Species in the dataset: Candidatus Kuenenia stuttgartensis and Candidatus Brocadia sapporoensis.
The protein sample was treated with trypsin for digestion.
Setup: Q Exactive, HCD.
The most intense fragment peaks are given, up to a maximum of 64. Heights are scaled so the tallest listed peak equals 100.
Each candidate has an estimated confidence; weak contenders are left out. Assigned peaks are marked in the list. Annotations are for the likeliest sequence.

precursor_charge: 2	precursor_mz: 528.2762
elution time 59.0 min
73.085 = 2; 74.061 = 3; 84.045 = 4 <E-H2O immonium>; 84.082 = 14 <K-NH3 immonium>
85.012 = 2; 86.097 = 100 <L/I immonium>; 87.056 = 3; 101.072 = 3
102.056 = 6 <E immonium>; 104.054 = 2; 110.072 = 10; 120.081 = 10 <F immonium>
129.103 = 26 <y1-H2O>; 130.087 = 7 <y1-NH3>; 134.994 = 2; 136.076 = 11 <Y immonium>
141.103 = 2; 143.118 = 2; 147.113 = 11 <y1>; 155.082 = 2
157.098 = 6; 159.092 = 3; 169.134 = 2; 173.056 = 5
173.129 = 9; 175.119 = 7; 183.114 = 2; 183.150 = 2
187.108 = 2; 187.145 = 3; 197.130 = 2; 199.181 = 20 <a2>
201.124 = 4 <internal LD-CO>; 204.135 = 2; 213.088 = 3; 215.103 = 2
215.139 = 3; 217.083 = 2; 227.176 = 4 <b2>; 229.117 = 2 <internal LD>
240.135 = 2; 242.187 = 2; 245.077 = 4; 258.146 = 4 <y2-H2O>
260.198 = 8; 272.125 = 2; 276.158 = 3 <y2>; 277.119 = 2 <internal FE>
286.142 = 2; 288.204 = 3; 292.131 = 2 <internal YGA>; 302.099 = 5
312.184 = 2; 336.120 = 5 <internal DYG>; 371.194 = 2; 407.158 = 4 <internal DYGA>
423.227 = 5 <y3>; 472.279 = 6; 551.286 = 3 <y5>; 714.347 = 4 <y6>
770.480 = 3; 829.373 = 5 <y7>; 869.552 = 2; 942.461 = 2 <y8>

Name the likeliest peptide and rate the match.
1. ILDYGAFEK | 0.99
Further peaks fit a co-eluting peptide: VGDEVDVVGIKPDIK (3+), giving 157.098 [b2] | 260.198 [y2] | 272.125 [b3] | 472.279 [y4] | 770.480 [y7] | 869.552 [y8]